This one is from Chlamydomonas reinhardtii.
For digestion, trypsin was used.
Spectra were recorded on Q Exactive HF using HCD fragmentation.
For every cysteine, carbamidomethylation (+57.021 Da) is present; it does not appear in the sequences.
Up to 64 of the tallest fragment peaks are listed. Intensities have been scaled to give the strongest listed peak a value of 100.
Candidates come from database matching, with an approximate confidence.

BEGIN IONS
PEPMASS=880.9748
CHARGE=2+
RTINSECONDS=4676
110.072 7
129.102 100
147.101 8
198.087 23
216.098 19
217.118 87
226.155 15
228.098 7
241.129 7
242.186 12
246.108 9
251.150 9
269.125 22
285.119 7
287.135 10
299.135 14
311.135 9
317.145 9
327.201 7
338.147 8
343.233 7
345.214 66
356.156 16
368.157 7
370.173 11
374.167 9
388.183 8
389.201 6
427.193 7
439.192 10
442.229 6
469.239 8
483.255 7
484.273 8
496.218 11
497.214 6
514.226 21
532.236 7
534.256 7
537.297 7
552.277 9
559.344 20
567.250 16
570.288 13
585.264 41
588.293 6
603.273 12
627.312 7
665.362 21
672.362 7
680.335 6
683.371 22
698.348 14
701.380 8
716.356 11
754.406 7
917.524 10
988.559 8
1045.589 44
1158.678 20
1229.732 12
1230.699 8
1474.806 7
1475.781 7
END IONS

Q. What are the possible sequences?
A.
1. AGSASGTAIGAASTVTIKPT (almost certain)

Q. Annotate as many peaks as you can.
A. 198.087 -> b3-H2O+, 216.098 -> b3+, 217.118 -> y2+, 226.155 -> int. KP, 228.098 -> int. SAS-H2O, 242.186 -> int. IK, 246.108 -> int. SAS, 269.125 -> b4-H2O+, 287.135 -> b4+, 317.145 -> int. ASGT, 327.201 -> y3-H2O+, 343.233 -> int. TIK, 345.214 -> y3+, 356.156 -> b5-H2O+, 374.167 -> b5+, 389.201 -> int. STVT, 514.226 -> b7-H2O+, 532.236 -> b7+, 559.344 -> y5+, 585.264 -> b8-H2O+, 603.273 -> b8+, 698.348 -> b9-H2O+, 716.356 -> b9+, 917.524 -> y9+, 988.559 -> y10+, 1045.589 -> y11+, 1158.678 -> y12+, 1474.806 -> y16+

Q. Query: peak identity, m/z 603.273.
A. The signal at m/z 603.273 is annotated b8+: the first 8 residues (AGSASGTA), charge 1+.